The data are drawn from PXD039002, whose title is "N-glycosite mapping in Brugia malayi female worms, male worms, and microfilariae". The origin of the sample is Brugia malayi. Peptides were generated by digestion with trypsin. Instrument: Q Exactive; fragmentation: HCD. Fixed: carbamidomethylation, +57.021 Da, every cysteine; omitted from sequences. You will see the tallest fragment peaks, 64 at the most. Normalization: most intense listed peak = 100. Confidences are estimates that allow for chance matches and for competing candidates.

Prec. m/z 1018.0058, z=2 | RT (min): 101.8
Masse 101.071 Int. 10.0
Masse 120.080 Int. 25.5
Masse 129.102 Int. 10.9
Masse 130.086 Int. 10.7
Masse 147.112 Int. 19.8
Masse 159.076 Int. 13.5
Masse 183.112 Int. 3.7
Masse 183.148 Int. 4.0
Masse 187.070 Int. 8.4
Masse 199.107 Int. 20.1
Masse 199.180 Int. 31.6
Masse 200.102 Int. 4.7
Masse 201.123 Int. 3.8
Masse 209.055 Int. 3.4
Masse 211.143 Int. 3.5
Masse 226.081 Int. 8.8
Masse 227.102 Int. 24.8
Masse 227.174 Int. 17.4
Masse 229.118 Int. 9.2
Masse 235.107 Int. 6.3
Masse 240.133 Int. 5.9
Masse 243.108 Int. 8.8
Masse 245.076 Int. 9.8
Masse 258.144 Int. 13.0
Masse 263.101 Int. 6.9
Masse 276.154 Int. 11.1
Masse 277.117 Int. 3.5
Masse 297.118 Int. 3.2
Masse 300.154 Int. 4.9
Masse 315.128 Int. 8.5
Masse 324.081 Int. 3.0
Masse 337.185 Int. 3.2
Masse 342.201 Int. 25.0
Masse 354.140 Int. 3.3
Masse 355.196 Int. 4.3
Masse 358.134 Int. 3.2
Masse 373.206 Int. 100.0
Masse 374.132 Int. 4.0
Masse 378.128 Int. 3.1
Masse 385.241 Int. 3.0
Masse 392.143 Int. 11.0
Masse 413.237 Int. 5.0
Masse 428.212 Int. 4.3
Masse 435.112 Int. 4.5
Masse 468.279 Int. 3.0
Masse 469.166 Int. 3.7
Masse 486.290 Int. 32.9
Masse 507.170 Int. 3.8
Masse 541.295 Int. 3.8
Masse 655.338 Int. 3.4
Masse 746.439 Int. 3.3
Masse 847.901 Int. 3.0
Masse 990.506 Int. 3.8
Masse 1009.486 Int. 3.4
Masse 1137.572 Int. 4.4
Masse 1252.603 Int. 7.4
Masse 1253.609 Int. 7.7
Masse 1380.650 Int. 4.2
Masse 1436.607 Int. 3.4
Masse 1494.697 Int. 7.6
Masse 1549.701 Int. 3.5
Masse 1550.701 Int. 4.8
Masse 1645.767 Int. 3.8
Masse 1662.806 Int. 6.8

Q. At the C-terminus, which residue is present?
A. Lysine (K)

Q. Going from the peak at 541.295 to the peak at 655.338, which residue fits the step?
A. Gap: 114.043 | Match: asparagine (N) | Residue mass: 114.043

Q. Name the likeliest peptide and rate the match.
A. LLDAQNQDFDEFILPEK [confident, 99%]

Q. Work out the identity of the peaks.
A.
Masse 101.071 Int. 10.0 imm(Q)
Masse 120.080 Int. 25.5 imm(F)
Masse 129.102 Int. 10.9 y1-H2O
Masse 130.086 Int. 10.7 y1-NH3
Masse 147.112 Int. 19.8 y1
Masse 159.076 Int. 13.5 internal-DA-CO
Masse 183.112 Int. 3.7 unassigned
Masse 183.148 Int. 4.0 internal-LP-CO
Masse 187.070 Int. 8.4 internal-DA
Masse 199.107 Int. 20.1 internal-PE-CO
Masse 199.180 Int. 31.6 a2
Masse 200.102 Int. 4.7 internal-AQ
Masse 201.123 Int. 3.8 internal-LD-CO
Masse 209.055 Int. 3.4 unassigned
Masse 211.143 Int. 3.5 internal-LP
Masse 226.081 Int. 8.8 unassigned
Masse 227.102 Int. 24.8 internal-PE
Masse 227.174 Int. 17.4 b2
Masse 229.118 Int. 9.2 internal-LD
Masse 235.107 Int. 6.3 internal-DF-CO
Masse 240.133 Int. 5.9 unassigned
Masse 243.108 Int. 8.8 internal-QN
Masse 245.076 Int. 9.8 internal-DE
Masse 258.144 Int. 13.0 y2-H2O
Masse 263.101 Int. 6.9 internal-DF
Masse 276.154 Int. 11.1 y2
Masse 277.117 Int. 3.5 internal-EF
Masse 297.118 Int. 3.2 unassigned
Masse 300.154 Int. 4.9 internal-LDA
Masse 315.128 Int. 8.5 internal-DAQ
Masse 324.081 Int. 3.0 unassigned
Masse 337.185 Int. 3.2 unassigned
Masse 342.201 Int. 25.0 b3
Masse 354.140 Int. 3.3 unassigned
Masse 355.196 Int. 4.3 y3-H2O
Masse 358.134 Int. 3.2 internal-NQD
Masse 373.206 Int. 100.0 y3
Masse 374.132 Int. 4.0 internal-FDE-H2O
Masse 378.128 Int. 3.1 internal-DFD
Masse 385.241 Int. 3.0 a4
Masse 392.143 Int. 11.0 internal-FDE
Masse 413.237 Int. 5.0 b4
Masse 428.212 Int. 4.3 internal-LDAQ
Masse 435.112 Int. 4.5 unassigned
Masse 468.279 Int. 3.0 y4-H2O
Masse 469.166 Int. 3.7 unassigned
Masse 486.290 Int. 32.9 y4
Masse 507.170 Int. 3.8 internal-DFDE
Masse 541.295 Int. 3.8 b5
Masse 655.338 Int. 3.4 b6
Masse 746.439 Int. 3.3 y6
Masse 847.901 Int. 3.0 unassigned
Masse 990.506 Int. 3.8 y8
Masse 1009.486 Int. 3.4 prec-NH3^2
Masse 1137.572 Int. 4.4 y9
Masse 1252.603 Int. 7.4 y10
Masse 1253.609 Int. 7.7 y10 iso1
Masse 1380.650 Int. 4.2 y11
Masse 1436.607 Int. 3.4 unassigned
Masse 1494.697 Int. 7.6 y12
Masse 1549.701 Int. 3.5 b13
Masse 1550.701 Int. 4.8 b13 iso1
Masse 1645.767 Int. 3.8 b14-NH3
Masse 1662.806 Int. 6.8 b14

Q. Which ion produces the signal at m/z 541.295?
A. That peak, m/z 541.295, is b5: the first 5 residues (LLDAQ), charge 1+.